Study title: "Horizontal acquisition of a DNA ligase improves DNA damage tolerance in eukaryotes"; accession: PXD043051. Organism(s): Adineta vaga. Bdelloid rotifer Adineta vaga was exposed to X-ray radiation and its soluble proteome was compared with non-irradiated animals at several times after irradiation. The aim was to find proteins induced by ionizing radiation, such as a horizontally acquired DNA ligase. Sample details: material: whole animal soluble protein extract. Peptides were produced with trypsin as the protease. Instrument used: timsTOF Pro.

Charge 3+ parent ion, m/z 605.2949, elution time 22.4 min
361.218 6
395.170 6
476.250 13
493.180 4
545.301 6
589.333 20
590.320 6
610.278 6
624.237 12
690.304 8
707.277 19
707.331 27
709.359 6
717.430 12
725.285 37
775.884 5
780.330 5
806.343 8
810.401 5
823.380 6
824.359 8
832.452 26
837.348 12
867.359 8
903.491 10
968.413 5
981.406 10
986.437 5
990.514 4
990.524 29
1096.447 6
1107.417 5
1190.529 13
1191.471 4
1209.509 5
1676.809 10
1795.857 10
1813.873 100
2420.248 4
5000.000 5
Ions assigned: y3 361.218, y4 476.250, y5 589.333, y6 717.430, y7 832.452, y8 903.491, y9 990.524, y10(2+) 545.301, y16(2+) 810.401, y17 1676.809, b4 395.170, b7 624.237, b8 725.285, b9 824.359, b8-H2O 707.277, b9-H2O 806.343, precursor 1813.873
Candidate sequences:
1. HGAEDGGTVSADKIDVSR (99%)
Explained intensity: 66%
Bond coverage: 12 of 17
Measured neutral mass: 1812.863 Da